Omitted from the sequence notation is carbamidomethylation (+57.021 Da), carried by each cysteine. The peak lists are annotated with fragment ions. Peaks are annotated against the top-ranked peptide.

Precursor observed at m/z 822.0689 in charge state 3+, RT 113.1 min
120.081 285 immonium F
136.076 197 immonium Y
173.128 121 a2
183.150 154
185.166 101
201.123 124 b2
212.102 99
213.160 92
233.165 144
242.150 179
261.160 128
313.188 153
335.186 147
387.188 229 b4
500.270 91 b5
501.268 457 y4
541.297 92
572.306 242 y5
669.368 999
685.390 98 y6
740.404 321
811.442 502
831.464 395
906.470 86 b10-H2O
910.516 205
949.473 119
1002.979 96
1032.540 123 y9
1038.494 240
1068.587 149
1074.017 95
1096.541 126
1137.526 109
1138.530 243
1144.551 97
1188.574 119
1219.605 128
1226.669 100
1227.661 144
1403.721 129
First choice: TVADIPGVNGPSYCAEFLAPEQK picked at isotope +1
Match confidence: 0.90
Next best: -
Measured neutral mass: 2463.185 Da (M+1 peak); Residues the ladder does not order: T1-V2, A3-D4, P6-C14, A15-F17, P20-K23
Probable second peptide in the scan: LQAIDSWPPYDIVK, 2+, precursor 822.94. Ions: b2 (242.15), b3 (313.19), b5 (541.30), y7 (831.46), y10 (1219.61), y12 (1403.72)

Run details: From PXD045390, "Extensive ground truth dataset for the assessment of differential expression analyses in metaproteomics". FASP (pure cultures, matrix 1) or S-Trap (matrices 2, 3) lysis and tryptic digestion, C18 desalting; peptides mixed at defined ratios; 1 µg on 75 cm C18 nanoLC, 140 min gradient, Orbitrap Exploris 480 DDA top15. Digestion enzyme: trypsin. The instrument in this experiment was Orbitrap Exploris 480; ions were fragmented by HCD.